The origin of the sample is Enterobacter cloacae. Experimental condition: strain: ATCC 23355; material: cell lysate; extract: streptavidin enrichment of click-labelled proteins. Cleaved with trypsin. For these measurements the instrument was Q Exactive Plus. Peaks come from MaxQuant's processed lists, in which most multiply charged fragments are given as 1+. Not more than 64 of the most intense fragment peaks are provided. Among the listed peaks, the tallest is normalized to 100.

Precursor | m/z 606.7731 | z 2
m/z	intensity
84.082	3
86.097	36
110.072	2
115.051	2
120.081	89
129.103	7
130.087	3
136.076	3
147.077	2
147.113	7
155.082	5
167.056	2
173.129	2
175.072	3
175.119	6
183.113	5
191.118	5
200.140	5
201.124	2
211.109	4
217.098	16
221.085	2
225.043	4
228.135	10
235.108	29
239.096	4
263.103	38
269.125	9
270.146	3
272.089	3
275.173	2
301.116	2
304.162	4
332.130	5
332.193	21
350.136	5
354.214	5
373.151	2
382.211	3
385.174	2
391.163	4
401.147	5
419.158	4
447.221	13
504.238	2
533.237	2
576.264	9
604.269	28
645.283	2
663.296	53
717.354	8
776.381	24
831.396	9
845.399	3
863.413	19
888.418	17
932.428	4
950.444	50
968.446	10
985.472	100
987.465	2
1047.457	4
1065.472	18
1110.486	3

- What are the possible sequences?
  FN(deam)SSLSEDGQK, probability 99%

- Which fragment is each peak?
  84.082 [immonium K-NH3], 86.097 [immonium L/I], 120.081 [immonium F], 129.103 [y1-H2O], 130.087 [y1-NH3], 147.077 [internal-SS-CO], 147.113 [y1], 173.129 [internal-SL-CO], 175.072 [internal-SS], 183.113 [internal-SL-H2O], 201.124 [internal-SL], 235.108 [a2], 263.103 [b2], 275.173 [y2], 301.116 [internal-DGQ], 332.193 [y3], 350.136 [b3], 419.158 [b4-H2O], 447.221 [y4], 533.237 [y10^2+], 576.264 [y5], 645.283 [y6-H2O], 663.296 [y6], 776.381 [y7], 845.399 [y8-H2O], 863.413 [y8], 932.428 [y9-H2O], 950.444 [y9], 1047.457 [y10-H2O], 1065.472 [y10]

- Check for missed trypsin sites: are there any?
  No, none.

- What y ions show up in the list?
  y1, y2, y3, y4, y5, y6, y7, y8, y9 and y10.

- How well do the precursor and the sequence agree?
  Theoretical m/z 606.7726; mass error +0.9 ppm.

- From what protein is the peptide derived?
  Acetyltransferase component of pyruvate dehydrogenase complex (aceF, A0A330G8K1), residues 480 to 490; the same sequence is also encoded elsewhere (other genes: 2).